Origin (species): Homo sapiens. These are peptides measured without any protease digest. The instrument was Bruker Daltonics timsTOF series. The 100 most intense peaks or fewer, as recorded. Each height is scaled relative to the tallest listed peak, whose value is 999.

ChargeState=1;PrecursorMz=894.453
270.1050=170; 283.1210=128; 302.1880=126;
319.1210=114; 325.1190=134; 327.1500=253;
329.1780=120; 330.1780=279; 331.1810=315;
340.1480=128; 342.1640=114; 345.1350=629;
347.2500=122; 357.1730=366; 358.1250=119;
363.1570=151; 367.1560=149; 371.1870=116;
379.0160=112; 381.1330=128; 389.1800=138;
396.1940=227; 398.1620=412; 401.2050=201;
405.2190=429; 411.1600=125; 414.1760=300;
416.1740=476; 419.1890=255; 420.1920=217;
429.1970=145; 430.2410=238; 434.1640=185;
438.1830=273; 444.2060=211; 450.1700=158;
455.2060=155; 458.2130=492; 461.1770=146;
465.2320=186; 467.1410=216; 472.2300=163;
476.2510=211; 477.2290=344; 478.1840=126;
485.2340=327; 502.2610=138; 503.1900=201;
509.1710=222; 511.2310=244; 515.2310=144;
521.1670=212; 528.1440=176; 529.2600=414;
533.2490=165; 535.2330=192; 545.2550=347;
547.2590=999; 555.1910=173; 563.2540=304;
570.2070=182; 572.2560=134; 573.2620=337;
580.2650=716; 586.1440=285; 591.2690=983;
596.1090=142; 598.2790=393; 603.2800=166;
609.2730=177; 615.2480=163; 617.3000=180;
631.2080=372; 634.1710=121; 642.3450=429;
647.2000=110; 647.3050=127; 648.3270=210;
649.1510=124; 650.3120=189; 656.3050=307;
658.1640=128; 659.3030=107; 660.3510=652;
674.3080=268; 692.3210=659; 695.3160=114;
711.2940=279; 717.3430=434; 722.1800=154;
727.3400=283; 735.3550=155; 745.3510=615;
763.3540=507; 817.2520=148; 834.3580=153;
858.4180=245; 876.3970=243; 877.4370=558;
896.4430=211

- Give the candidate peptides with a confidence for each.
  #1 FSIGADTAL | 99%

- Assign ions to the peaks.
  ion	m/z
internal SIGA	329.18
internal GADT	345.14
internal IGAD	357.17
y4-H2O	401.21
b4	405.22
y5-H2O	472.23
b5	476.25
y6-H2O	529.26
y6	547.26
b6-H2O	573.26
b6	591.27
y7-H2O	642.35
y7	660.35
b7-H2O	674.31
b7	692.32
a8	735.36
b8-H2O	745.35
b8	763.35
p-NH3	877.44